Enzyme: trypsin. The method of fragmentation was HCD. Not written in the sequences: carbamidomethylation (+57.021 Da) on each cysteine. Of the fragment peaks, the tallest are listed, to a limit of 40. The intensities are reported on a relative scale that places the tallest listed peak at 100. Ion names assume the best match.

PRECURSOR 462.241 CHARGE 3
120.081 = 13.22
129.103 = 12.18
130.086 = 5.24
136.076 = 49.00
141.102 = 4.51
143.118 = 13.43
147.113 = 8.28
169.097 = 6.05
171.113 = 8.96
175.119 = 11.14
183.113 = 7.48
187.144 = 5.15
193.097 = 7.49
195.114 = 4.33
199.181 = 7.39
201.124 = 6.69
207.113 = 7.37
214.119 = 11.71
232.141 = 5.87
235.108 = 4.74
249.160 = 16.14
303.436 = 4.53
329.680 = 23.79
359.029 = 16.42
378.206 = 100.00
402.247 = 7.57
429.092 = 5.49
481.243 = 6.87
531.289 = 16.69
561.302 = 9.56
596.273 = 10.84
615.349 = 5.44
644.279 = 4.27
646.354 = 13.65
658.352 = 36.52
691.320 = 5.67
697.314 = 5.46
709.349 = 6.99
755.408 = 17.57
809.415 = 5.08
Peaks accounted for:
- y1+, 175.119
- y3+, 402.247
- y4+, 531.289
- b5+, 644.279
- b2-H2O++, 120.081
Potential peptides:
  KQEEEPLEVQR, probability 70%
Neutral mass: 1383.701 Da